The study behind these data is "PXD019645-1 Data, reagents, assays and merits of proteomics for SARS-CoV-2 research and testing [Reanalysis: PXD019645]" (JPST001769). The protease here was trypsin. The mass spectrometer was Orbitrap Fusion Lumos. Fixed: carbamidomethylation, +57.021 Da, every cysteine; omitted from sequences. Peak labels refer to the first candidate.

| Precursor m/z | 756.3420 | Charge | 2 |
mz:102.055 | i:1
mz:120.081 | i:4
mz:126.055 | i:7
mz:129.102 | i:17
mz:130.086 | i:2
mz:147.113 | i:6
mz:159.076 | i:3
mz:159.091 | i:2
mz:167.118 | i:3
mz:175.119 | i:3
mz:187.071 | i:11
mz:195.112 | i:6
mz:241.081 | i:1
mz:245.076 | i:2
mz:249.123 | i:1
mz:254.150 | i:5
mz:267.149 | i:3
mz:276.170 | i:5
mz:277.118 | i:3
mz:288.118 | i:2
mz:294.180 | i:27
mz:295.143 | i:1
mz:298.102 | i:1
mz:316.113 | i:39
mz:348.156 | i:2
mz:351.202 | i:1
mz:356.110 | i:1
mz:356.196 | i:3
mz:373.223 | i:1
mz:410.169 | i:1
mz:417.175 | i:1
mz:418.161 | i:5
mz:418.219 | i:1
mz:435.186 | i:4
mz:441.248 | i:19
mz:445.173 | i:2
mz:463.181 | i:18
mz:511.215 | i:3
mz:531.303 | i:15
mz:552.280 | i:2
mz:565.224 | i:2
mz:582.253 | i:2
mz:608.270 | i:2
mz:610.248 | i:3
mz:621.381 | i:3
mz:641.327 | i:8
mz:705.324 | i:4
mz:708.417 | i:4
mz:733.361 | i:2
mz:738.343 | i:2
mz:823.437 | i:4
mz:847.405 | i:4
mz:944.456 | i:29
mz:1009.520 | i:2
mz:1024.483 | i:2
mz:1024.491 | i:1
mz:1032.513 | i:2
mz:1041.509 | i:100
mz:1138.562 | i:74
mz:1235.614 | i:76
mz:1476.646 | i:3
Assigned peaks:
| m/z | ion |
|---|---|
| 102.06 | a1 |
| 159.09 | imm W |
| 175.12 | y1 |
| 241.08 | b2-H2O |
| 356.11 | b3-H2O |
| 621.38 | y5 |
| 708.42 | y6 |
| 823.44 | y7 |
| 1009.52 | y8 |
| 1138.56 | y9 |
Candidate: EEDEWDSPHIVR
Probability correct: 0.98
Monoisotopic mass: 1510.6688 Da; Precursor mass error: +0.4 ppm; Matched intensity: 17%; Backbone bonds with an ion: 6 of 11; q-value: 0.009; Observed mass: 1510.669 Da; Stretches of unproven order: E1-D3, P8-V11
Probably co-isolated: FKPPPPNSDIGWR [z=2] - b2 276.17, b3 373.22, y3 418.22, y4 531.30, y6 733.36, y7 847.41, y8 944.46, y9 1041.51, y11 1235.61